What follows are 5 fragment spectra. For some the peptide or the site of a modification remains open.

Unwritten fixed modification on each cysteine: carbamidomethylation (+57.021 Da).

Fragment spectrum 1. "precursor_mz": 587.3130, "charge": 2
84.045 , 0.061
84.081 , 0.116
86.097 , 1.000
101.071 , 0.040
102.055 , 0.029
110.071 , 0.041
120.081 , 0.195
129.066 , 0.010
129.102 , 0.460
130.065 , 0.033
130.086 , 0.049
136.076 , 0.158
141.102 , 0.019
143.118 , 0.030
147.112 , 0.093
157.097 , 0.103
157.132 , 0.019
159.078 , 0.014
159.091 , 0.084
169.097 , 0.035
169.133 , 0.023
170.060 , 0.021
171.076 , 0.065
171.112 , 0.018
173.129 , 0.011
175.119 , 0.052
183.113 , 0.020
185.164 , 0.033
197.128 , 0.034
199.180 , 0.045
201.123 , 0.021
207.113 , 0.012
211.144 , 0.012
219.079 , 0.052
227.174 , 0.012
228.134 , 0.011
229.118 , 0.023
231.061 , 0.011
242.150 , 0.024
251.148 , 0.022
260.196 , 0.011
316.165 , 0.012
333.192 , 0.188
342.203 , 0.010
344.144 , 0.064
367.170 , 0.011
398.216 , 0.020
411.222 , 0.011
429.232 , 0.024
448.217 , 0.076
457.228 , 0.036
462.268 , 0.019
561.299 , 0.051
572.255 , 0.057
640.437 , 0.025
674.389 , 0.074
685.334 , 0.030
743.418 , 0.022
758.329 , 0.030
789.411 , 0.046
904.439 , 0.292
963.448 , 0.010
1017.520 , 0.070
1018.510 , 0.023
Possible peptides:
1) GVIN[+0.9840]DILDWK (prob. 0.99)
Order not fixed by the main ion series: G1-V2
Ions assigned: {"86.097": "immonium L/I", "129.102": "a2", "904.439": "y7", "333.192": "y2", "84.081": "immonium K-NH3", "157.097": "b2", "147.112": "y1", "159.091": "immonium W", "448.217": "y3", "674.389": "y5", "1017.520": "y8", "344.144": "int IN[+0.9840]D", "561.299": "y4", "130.086": "y1-NH3", "789.411": "y6", "199.180": "int IL-CO", "457.228": "int IN[+0.9840]DI", "229.118": "int IN[+0.9840]", "201.123": "int IN[+0.9840]-CO", "227.174": "int IL", "316.165": "y2-NH3", "231.061": "int N[+0.9840]D", "342.203": "int DIL"}

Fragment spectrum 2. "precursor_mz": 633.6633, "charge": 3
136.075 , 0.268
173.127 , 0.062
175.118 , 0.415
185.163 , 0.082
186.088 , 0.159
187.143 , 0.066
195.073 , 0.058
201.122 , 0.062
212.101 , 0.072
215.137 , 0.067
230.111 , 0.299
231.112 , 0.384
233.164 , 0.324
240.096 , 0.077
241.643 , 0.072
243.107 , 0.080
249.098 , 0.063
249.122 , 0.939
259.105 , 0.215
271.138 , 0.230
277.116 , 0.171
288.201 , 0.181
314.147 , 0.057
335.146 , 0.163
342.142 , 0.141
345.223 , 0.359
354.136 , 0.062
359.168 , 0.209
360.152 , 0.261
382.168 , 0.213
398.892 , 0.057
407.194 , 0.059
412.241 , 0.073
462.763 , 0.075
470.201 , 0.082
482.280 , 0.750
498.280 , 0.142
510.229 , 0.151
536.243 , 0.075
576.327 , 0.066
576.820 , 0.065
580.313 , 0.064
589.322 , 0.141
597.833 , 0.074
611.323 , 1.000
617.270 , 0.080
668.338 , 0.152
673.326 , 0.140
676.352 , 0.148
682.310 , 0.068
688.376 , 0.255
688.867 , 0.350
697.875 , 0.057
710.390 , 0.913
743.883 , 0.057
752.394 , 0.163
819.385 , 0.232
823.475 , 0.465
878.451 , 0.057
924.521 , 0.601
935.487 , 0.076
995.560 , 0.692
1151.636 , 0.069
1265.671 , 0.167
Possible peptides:
1) EFTQQNK[+27.9949]ATLVEHGIR (prob. 0.90)
Order not fixed by the main ion series: E1-F2, T3-N6
Ions assigned: {"611.323": "y5", "249.122": "a2", "710.390": "y6", "482.280": "y4", "995.560": "y9", "924.521": "y8", "823.475": "y7", "175.118": "y1", "345.223": "y3", "688.867": "y12-NH3++", "230.111": "int TQ", "360.152": "b3-H2O", "688.376": "y12-H2O++", "271.138": "int NK[+27.9949]", "259.105": "b2-H2O", "288.201": "y2", "277.116": "b2", "752.394": "y13-H2O++", "498.280": "y9++", "243.107": "int QN", "462.763": "y8++", "412.241": "y7++", "241.643": "y4++", "212.101": "int TQ-H2O", "1151.636": "y10", "215.137": "int TL", "187.143": "int TL-CO", "576.327": "y10++"}

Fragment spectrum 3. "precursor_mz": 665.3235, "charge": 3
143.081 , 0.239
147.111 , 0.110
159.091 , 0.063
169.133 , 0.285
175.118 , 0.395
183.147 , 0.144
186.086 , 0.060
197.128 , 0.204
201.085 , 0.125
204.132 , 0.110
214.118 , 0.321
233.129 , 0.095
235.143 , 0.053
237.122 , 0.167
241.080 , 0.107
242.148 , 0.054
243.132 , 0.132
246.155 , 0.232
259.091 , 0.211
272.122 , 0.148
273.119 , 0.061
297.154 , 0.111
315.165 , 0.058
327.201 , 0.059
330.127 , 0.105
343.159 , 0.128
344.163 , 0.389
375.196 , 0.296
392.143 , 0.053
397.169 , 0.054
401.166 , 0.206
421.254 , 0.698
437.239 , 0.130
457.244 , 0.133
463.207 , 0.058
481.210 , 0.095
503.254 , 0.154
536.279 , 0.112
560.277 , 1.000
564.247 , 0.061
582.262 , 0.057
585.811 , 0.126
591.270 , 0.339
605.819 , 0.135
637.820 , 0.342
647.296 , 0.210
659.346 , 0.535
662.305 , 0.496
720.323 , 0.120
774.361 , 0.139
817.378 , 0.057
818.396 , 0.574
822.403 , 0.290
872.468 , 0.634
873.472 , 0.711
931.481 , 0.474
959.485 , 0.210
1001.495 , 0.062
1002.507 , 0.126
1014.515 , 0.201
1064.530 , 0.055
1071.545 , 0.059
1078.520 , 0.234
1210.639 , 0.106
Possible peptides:
1) AAEEVGYPVM[+15.9949]IK[+27.9949]ASEGGGGK (prob. 0.90)
Order not fixed by the main ion series: V5-Y7, S14-E15
Ions assigned: {"818.396": "y9", "662.305": "y8", "931.481": "y10", "344.163": "int PVM[+15.9949]", "637.820": "y13++", "591.270": "y7", "375.196": "y5", "143.081": "b2", "1078.520": "y11", "401.166": "b4", "1014.515": "y11-CH4SO", "272.122": "b3", "605.819": "y13-CH4SO++", "457.244": "y10-H2O++", "720.323": "b7", "297.154": "int K[+27.9949]AS-H2O", "147.111": "y1", "204.132": "y2", "1210.639": "y13-CH4SO", "330.127": "int AEE", "315.165": "int K[+27.9949]AS", "817.378": "b8"}

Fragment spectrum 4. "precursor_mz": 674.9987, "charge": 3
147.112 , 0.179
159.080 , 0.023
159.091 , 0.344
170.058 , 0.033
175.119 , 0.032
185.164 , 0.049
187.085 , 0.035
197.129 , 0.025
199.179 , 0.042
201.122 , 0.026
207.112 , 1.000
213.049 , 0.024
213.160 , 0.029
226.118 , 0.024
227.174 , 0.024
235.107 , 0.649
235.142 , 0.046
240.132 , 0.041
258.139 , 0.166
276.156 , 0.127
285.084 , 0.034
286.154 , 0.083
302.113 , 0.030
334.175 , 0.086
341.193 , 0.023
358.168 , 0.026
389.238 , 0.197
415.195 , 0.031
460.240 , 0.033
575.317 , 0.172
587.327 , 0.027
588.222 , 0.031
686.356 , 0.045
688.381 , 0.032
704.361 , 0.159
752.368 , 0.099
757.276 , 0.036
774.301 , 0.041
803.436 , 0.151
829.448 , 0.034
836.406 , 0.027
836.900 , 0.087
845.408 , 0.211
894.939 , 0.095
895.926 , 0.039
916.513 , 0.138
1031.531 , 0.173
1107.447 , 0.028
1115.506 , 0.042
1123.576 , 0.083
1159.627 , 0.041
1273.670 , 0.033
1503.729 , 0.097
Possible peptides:
1) AYVWDN[+0.9840]NKDLVEWLEK (prob. 0.80)
2) AYVWDNN[+0.9840]KDLVEWLEK (prob. 0.15)
Ions assigned for the first candidate: {"207.112": "a2", "235.107": "b2", "159.091": "immonium W", "845.408": "y13++", "389.238": "y3", "147.112": "y1", "1031.531": "y8", "575.317": "y4", "704.361": "y5", "803.436": "y6", "916.513": "y7", "276.156": "y2", "752.368": "y12++", "1503.729": "y12", "894.939": "y14++", "836.900": "y13-NH3++", "334.175": "b3", "286.154": "int VW", "185.164": "int LV-CO", "686.356": "y5-H2O", "1159.627": "y9", "1273.670": "y10", "415.195": "int VEW", "302.113": "int WD", "213.160": "int LV", "836.406": "y13-H2O++"}

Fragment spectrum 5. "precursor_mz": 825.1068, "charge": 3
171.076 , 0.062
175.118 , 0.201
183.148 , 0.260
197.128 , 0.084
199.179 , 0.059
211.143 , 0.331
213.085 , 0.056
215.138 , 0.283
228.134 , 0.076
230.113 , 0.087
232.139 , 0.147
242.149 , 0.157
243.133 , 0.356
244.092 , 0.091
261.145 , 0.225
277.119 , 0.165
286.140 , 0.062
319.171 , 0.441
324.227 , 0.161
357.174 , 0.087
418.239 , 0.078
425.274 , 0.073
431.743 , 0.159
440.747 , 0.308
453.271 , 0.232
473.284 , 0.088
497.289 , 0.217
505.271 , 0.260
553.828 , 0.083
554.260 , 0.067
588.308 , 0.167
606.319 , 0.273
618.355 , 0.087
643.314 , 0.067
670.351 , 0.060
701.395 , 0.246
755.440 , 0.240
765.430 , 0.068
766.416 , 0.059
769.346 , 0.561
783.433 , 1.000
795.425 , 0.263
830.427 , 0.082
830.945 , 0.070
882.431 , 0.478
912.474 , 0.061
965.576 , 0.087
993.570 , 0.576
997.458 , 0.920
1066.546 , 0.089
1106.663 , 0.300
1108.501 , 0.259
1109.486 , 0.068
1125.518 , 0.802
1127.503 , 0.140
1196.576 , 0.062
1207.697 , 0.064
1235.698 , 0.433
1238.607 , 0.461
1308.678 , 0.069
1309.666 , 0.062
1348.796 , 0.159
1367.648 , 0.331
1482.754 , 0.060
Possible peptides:
1) TLRDPSLPLLELQDIM[+31.9898]TSVSGR (prob. 0.90)
Order not fixed by the main ion series: T1-L2, R3-S6
Ions assigned: {"783.433": "b7", "997.458": "y9", "1125.518": "y10", "993.570": "b9", "769.346": "y7", "882.431": "y8", "1238.607": "y11", "319.171": "y3", "1235.698": "b11", "243.133": "int LE", "1367.648": "y12", "211.143": "int LP", "440.747": "b8++", "1106.663": "b10", "215.138": "b2", "606.319": "y6", "183.148": "int LP-CO", "505.271": "y5", "1108.501": "y10-NH3", "755.440": "a7", "453.271": "int PLLE", "497.289": "b9++", "175.118": "y1", "588.308": "y6-H2O", "277.119": "int IM[+31.9898]", "324.227": "int LPL", "431.743": "b8-H2O++", "242.149": "int LQ", "232.139": "y2", "244.092": "int QD", "965.576": "a9", "618.355": "b11++", "357.174": "int LQD", "197.128": "b2-H2O", "553.828": "b10++", "418.239": "y4", "765.430": "b7-H2O", "554.260": "y10-H2O++", "1207.697": "a11", "670.351": "b6", "213.085": "int DP"}

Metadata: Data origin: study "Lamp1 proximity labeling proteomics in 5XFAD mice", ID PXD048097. Species: Mus musculus. Proximity labeling proteomics was used to identify the proteome of plaque-associated axonal spheroids in Alzheimer's disease model mice. Brain sections from 5XFAD mice were labeled using Lamp1 as the bait and compared with a control labeling reaction. Proximity-labeled proteins enriched, separated by gel; gel slices reduced (DTT), alkylated (iodoacetamide), trypsin-digested in-gel, peptides extracted with 80% ACN/0.1% TFA; LC-MS/MS on Q Exactive. Enzyme: trypsin. Instrument: Q Exactive; fragmentation: HCD.